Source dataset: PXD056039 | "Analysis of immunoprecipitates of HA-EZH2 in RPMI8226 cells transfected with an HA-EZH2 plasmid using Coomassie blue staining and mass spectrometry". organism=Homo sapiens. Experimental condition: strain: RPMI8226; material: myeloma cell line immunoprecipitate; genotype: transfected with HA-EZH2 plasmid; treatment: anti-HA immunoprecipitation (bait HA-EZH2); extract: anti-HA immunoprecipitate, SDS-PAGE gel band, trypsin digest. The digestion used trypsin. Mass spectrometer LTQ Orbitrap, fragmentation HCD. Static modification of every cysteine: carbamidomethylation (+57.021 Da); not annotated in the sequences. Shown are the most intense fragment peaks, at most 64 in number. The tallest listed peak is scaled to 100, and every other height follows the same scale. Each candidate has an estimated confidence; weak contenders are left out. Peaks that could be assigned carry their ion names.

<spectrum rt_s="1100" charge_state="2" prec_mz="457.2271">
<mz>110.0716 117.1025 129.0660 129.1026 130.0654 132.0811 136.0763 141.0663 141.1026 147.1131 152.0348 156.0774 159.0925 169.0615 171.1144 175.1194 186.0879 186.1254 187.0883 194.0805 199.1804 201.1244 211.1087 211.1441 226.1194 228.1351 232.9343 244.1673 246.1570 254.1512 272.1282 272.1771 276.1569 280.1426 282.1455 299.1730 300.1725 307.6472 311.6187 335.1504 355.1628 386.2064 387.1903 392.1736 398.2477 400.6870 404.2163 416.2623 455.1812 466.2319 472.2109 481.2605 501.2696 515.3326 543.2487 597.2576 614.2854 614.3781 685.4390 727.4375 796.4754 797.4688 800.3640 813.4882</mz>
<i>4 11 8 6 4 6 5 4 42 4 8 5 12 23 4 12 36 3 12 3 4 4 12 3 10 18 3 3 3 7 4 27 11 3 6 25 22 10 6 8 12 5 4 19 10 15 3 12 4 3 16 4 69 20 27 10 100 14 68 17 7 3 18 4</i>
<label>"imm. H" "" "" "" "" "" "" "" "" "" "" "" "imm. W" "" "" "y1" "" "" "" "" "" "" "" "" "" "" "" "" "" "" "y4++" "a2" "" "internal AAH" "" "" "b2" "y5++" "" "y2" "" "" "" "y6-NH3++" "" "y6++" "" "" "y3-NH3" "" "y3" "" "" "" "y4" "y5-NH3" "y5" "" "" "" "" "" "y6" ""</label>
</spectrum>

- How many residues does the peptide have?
  7 residues in total.

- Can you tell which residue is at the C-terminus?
  R, that is, arginine.

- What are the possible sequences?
  LWAAHCR
Estimated confidence: 0.99
Apparently also in the isolation window: GQLLPQEK [z=2] - y1 147.11, b2 186.09, y2 276.16, b3 299.17, y3 404.22, y4 501.27, y6 727.44